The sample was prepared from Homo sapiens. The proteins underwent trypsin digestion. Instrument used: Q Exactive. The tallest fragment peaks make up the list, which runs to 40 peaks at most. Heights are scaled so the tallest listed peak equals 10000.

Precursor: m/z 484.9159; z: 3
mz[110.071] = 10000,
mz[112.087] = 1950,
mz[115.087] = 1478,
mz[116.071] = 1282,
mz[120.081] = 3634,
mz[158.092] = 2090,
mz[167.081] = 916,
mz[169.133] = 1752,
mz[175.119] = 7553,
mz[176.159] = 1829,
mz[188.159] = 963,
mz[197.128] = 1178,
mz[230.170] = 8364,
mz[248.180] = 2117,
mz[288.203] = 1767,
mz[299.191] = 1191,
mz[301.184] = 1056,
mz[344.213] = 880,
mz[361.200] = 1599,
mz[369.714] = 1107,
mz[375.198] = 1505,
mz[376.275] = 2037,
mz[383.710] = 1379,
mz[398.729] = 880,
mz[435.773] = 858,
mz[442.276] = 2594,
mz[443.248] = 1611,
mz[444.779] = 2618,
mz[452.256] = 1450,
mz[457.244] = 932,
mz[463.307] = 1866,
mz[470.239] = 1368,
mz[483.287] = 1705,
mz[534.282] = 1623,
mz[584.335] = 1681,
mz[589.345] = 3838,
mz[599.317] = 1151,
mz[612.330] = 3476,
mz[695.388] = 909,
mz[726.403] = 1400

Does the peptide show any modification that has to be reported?
Reportable modification: yes; a TMT 6/10/11-plex tag on the N-terminus and phosphorylation on T7.

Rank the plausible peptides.
(tmt)-NREHFAT(ph)IR
Probability: 99%

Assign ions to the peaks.
ion	m/z
y_1	175.119
y_2	288.203
b_1	344.213
b_4^2+	383.710
b_5^2+	457.244
y_1-NH3	158.092
y_4-H3PO4	442.276
y_5-H3PO4	589.345
y_6-H3PO4	726.403
b_2-NH3	483.287
b_3-NH3	612.330
b_4-NH3^2+	375.198
b_7-H3PO4^2+	534.282
prec-H3PO4^3+	452.256
H immonium	110.071
R-NH3 immonium	112.087
F immonium	120.081
whole tag	230.170

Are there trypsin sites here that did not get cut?
1 left uncut: after R2.